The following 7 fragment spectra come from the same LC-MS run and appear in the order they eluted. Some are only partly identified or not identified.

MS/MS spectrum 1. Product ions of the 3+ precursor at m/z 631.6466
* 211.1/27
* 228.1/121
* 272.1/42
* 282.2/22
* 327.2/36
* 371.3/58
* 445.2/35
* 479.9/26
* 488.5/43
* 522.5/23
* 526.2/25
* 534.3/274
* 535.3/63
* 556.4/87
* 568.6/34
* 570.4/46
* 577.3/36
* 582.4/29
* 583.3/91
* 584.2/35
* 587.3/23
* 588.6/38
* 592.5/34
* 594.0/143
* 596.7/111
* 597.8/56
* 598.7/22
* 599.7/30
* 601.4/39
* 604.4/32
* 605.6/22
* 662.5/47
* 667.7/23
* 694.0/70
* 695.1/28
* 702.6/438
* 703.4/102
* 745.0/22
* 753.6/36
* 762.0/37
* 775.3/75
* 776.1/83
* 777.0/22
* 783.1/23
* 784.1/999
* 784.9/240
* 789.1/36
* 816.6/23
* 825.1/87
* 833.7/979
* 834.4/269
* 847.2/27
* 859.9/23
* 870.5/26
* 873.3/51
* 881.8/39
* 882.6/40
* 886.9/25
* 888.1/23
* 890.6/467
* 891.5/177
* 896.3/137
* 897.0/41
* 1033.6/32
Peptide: INVYYNEAAGNKYVPR plus a sodium ion in place of a proton (+21.982 Da), site not determined
Conf.: 90%
Annotation: 272.1 (y2+), 371.3 (y3+), 534.3 (y4+), 662.5 (y5+), 488.5 (y9++), 702.6 (y12++), 784.1 (y13++), 833.7 (y14++), 556.4 (y14+++), 890.6 (y15++), 594.0 (y15+++), 228.1 (b2+), 762.0 (b13++), 211.1 (b2-NH3+), 535.3 (y4+ iso1)

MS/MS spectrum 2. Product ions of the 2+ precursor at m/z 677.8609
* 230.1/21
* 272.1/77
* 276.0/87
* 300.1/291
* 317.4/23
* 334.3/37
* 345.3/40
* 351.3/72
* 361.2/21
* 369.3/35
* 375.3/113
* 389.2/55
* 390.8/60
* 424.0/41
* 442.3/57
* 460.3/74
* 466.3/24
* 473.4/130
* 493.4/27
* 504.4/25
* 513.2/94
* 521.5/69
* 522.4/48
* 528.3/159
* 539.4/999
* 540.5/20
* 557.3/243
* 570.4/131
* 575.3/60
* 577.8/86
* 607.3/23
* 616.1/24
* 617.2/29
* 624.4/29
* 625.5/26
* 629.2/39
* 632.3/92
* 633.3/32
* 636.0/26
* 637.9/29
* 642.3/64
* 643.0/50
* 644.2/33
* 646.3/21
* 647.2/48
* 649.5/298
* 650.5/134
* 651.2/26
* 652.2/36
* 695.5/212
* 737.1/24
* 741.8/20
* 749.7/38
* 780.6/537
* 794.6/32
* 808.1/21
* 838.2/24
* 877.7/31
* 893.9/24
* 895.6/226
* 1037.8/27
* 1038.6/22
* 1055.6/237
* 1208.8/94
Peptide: [+27.9949]-TAVC[+57.0215]DIPPRGLK
Conf.: 85%
Annotation: 317.4 (y3+), 473.4 (y4+), 570.4 (y5+), 334.3 (y6++), 780.6 (y7+), 895.6 (y8+), 1055.6 (y9+), 528.3 (y9++), 577.8 (y10++), 300.1 (b3+), 460.3 (b4+), 575.3 (b5+), 649.5 (y6-H2O+), 442.3 (b4-H2O+), 557.3 (b5-H2O+), 539.4 (b10-H2O++), 272.1 (a3+), 1208.8 (b11+ or y11-NH3+)

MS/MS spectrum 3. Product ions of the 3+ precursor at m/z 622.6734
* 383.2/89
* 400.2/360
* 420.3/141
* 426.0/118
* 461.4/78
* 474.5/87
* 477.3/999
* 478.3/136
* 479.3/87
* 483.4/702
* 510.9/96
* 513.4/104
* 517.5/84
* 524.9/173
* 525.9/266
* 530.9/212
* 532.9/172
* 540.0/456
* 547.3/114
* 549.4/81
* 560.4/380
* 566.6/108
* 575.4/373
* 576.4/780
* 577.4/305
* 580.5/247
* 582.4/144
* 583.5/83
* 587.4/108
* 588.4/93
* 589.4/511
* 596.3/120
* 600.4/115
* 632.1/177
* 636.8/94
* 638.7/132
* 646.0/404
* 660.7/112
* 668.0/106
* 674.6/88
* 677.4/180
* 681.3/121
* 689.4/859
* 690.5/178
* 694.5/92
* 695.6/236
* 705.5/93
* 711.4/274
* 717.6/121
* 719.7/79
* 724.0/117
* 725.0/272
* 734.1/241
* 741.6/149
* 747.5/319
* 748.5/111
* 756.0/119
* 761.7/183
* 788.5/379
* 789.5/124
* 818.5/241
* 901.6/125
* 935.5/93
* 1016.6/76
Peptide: [+27.9949]-LDKSQIHDIVLVGGSTR
Conf.: 75%
Annotation: 420.3 (y4+), 477.3 (y5+), 576.4 (y6+), 689.4 (y7+), 788.5 (y8+), 901.6 (y9+), 1016.6 (y10+), 741.6 (y14++), 600.4 (b5+), 426.0 (b7++), 483.4 (b8++), 540.0 (b9++), 589.4 (b10++), 646.0 (b11++), 695.6 (b12++), 724.0 (b13++), 478.3 (y5+ iso1), 690.5 (y7+ iso1), 789.5 (y8+ iso1)

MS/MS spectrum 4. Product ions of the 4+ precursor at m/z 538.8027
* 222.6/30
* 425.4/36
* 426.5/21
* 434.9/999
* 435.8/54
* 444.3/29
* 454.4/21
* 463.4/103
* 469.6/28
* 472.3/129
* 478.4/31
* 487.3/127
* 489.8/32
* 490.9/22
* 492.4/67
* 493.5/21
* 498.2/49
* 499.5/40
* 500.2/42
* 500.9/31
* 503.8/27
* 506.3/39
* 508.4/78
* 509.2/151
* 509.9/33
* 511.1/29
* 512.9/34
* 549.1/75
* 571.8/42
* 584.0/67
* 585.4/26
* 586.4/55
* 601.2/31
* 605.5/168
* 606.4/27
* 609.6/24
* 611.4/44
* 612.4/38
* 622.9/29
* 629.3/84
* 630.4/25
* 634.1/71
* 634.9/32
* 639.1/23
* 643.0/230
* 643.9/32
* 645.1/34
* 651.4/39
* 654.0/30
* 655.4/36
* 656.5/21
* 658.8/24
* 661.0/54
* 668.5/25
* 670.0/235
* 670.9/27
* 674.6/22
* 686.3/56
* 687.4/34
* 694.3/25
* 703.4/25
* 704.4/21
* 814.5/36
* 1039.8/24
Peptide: [+57.0215]-GHYTIGKEIIDPVLDRIR
Conf.: 50%
Other possibilities: GH[+57.0215]YTIGKEIIDPVLDRIR (20%)
Same sequence; the site is what is uncertain.
Annotation (top candidate): 444.3 (y3+), 434.9 (y7++), 605.5 (y10++), 670.0 (y11++), 629.3 (b5+), 686.3 (b6+), 814.5 (b7+), 472.3 (b8++), 643.0 (b11++), 498.2 (b4-H2O+), 463.4 (b8-H2O++), 630.4 (b5+ iso1)

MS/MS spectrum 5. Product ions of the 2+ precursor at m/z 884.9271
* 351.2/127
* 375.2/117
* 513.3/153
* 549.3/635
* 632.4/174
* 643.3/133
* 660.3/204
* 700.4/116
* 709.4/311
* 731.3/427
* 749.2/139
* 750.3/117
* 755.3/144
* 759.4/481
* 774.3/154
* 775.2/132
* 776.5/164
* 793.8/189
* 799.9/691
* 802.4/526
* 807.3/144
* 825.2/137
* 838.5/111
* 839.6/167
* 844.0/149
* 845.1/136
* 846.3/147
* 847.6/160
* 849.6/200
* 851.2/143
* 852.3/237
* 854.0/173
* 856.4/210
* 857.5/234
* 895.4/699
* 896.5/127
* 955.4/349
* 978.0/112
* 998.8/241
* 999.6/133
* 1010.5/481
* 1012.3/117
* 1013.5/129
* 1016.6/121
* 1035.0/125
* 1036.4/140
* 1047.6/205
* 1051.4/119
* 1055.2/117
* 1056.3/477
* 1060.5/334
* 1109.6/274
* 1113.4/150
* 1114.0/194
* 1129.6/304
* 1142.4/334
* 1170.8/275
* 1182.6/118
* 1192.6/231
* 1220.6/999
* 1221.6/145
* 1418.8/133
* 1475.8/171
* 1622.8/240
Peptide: [+27.9949]-RSIQFVDWC[+57.0215]PTGFK
Conf.: 55%
Other possibilities: RS[+27.9949]IQFVDWC[+57.0215]PTGFK (20%)
Same sequence; the site is what is uncertain.
Annotation (top candidate): 351.2 (y3+), 549.3 (y5+), 709.4 (y6+), 895.4 (y7+), 1010.5 (y8+), 1109.6 (y9+), 513.3 (b4+), 660.3 (b5+), 759.4 (b6+), 1060.5 (b8+), 1220.6 (b9+), 1418.8 (b11+), 1475.8 (b12+), 1622.8 (b13+), 643.3 (b5-NH3+), 856.4 (b7-H2O+), 857.5 (b7-NH3+), 632.4 (a5+), 731.3 (a6+), 1192.6 (a9+), 896.5 (y7+ iso1), 1221.6 (b9+ iso1)

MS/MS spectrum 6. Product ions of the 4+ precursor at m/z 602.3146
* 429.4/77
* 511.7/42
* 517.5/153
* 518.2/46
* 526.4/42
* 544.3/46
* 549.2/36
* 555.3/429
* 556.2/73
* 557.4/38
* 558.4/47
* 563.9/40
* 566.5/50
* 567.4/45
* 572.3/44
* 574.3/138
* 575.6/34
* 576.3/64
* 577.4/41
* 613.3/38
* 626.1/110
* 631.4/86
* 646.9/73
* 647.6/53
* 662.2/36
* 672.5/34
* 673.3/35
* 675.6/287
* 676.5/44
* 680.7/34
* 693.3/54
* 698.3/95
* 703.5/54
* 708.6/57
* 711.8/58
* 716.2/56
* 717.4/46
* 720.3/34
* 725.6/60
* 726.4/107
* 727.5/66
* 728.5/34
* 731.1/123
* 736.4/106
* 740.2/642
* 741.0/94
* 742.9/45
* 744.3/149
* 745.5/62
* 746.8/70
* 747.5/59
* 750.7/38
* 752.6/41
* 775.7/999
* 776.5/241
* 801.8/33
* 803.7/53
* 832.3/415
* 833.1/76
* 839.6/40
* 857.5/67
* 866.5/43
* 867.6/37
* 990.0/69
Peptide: SLDLDSIIAEVK[+57.0215]AQYEDIAQK
Conf.: 50%
Other possibilities: SLDLDSIIAE[+57.0215]VKAQYEDIAQK (20%)
Same sequence; the site is what is uncertain.
Annotation (top candidate): 574.3 (y5+), 703.5 (y6+), 866.5 (y7+), 626.1 (y10++), 675.6 (y11++), 740.2 (y12++), 775.7 (y13++), 517.5 (y13+++), 832.3 (y14++), 555.3 (y14+++), 736.4 (y19+++), 429.4 (b4+), 544.3 (b5+), 631.4 (b6+), 744.3 (b7+), 857.5 (b8+), 731.1 (y12-H2O++), 726.4 (b7-H2O+), 727.5 (b7-H2O+ iso1), 745.5 (b7+ iso1)

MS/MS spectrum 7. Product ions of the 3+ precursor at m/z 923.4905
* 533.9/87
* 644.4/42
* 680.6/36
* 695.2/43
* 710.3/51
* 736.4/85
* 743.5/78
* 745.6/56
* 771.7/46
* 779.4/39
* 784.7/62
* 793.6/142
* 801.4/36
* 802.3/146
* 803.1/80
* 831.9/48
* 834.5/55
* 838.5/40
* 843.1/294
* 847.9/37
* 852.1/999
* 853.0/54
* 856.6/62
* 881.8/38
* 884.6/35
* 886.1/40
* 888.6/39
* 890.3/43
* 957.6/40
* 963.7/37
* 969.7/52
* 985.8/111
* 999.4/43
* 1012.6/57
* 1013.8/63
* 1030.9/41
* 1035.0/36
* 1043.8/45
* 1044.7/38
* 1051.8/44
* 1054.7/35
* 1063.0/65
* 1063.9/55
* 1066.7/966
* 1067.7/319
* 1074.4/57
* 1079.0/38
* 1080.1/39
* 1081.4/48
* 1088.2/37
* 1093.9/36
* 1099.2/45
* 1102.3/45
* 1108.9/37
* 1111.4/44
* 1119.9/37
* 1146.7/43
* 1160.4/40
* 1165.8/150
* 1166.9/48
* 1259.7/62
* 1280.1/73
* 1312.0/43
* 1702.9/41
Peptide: AVMDH[+57.0215]VSDSFLETNVPLLVLIEAAK
Conf.: 30%
Other possibilities: [+57.0215]-AVMDHVSDSFLETNVPLLVLIEAAK (25%); AVMD[+57.0215]HVSDSFLETNVPLLVLIEAAK (10%); AVM[+57.0215]DHVSDSFLETNVPLLVLIEAAK (5%)
Same sequence; the site is what is uncertain.
Annotation (top candidate): 644.4 (y6+), 743.5 (y7+), 856.6 (y8+), 969.7 (y9+), 1066.7 (y10+), 533.9 (y10++), 1165.8 (y11+), 1146.7 (b10+), 1259.7 (b11+), 745.6 (b13++), 802.3 (b14++), 1702.9 (b15+), 852.1 (b15++), 1013.8 (b18++), 1063.0 (b19++), 779.4 (b7-H2O+), 736.4 (b13-H2O++), 793.6 (b14-H2O++), 843.1 (b15-H2O++), 1067.7 (y10+ iso1), 1166.9 (y11+ iso1)

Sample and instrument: Species listed for the study: Mus musculus and Rattus norvegicus. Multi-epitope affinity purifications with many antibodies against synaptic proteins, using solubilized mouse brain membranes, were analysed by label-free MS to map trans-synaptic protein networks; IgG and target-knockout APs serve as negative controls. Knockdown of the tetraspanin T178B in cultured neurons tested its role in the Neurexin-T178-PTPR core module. Sample conditions: material: brain membrane fraction; treatment: affinity purification with anti-RTN4R; method: Orbitrap Elite, CID top10. The protein sample was treated with trypsin for digestion. Fragments were measured at unit resolution, so match them within 0.5 m/z.